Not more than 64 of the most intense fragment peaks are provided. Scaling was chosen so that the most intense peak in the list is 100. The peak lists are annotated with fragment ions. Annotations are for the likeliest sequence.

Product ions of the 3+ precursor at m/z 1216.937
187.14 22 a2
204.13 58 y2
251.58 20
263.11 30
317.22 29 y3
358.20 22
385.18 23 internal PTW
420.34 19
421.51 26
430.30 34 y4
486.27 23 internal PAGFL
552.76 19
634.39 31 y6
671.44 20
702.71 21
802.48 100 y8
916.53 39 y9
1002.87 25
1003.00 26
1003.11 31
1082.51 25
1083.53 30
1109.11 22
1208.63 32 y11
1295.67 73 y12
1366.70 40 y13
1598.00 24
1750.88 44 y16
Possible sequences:
1. LTAGFDWLKYELDSTSAPTWASYENPAGFLLGK, 90%
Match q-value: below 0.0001; Protein's organism: Chlorobaculum tepidum

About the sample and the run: The analysed material came from Chlorobaculum tepidum TLS. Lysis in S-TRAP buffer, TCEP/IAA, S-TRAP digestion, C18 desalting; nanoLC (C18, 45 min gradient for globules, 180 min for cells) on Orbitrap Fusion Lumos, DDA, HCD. Conditions of this sample: material: whole cell lysate; time: 40 hours post incubation. Proteins were subjected to digestion with trypsin. Fragmentation type: HCD.